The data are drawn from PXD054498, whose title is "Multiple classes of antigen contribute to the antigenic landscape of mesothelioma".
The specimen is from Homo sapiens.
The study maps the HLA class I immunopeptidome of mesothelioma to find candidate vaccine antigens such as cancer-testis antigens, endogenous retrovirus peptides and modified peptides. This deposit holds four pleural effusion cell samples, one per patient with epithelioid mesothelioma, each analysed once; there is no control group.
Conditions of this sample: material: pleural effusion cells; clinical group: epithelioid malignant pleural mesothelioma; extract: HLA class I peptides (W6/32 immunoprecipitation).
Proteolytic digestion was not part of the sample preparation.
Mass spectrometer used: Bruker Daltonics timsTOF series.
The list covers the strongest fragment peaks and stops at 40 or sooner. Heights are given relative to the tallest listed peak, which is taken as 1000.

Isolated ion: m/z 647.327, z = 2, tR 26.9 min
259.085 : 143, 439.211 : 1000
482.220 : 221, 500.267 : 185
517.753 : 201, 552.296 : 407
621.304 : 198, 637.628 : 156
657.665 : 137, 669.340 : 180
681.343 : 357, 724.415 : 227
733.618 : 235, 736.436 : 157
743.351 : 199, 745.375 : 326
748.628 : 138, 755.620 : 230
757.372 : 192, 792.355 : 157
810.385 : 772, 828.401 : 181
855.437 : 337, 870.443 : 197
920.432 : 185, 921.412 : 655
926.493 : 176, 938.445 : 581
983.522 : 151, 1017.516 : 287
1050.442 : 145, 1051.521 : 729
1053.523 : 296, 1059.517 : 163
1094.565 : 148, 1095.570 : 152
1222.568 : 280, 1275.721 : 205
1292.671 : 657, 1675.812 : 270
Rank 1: EILQEEIKEY, confident, 99%
Mods: none | Formula: C58H92N12O21 | Calculated monoisotopic mass: 1292.6500 Da | Bond coverage: 7 of 9
Explained peaks:
ion	m/z
y3	439.211
y6	810.385
y8	1051.521
y7-NH3	921.412
y7	938.445
y4	552.296
y5	681.343
b7	855.437
y8-NH3++	517.753
internal EEIK	500.267
y7-H2O	920.432
y6-H2O	792.355
b9-NH3	1095.570
b8	983.522
b9-H2O	1094.565
internal EE	259.085